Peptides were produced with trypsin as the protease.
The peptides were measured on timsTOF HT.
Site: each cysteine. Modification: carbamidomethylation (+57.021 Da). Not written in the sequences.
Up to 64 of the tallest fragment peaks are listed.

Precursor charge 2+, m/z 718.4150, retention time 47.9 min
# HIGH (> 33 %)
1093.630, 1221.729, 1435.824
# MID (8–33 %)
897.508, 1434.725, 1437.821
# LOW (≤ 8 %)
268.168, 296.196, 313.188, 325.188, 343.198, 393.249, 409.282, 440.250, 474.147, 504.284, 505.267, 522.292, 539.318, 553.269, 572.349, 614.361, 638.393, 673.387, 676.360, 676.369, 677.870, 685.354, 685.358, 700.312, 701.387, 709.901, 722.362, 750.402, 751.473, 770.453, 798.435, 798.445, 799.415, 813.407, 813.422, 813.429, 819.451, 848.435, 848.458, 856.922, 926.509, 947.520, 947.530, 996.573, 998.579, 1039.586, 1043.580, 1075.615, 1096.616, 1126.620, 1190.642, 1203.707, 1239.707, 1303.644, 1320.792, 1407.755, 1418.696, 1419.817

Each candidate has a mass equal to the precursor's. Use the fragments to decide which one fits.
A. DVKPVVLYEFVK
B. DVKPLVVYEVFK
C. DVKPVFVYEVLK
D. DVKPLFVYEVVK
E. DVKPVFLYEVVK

Answer: A (DVKPVVLYEFVK). Compare the matched b and y ions: 16 for A, 11 for B, 8 for C, 7 for D and 9 for E.

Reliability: confident
Peak identities: 296.196 (internal-PVV), 325.188 (b3-18), 343.198 (b3), 393.249 (y3), 409.282 (internal-PVVL), 440.250 (b4), 504.284 (y4-18), 505.267 (y4-17), 522.292 (y4), 539.318 (b5), 553.269 (internal-LYEF), 638.393 (b6), 685.354 (y5), 701.387 (internal-PVVLYE), 709.901 (parent-17(2+)), 751.473 (b7), 798.435 (y6), 897.508 (y7), 996.573 (y8), 1043.580 (b9), 1075.615 (y9-18), 1093.630 (y9), 1190.642 (b10), 1203.707 (y10-18), 1221.729 (y10), 1320.792 (y11), 1435.824 (parent)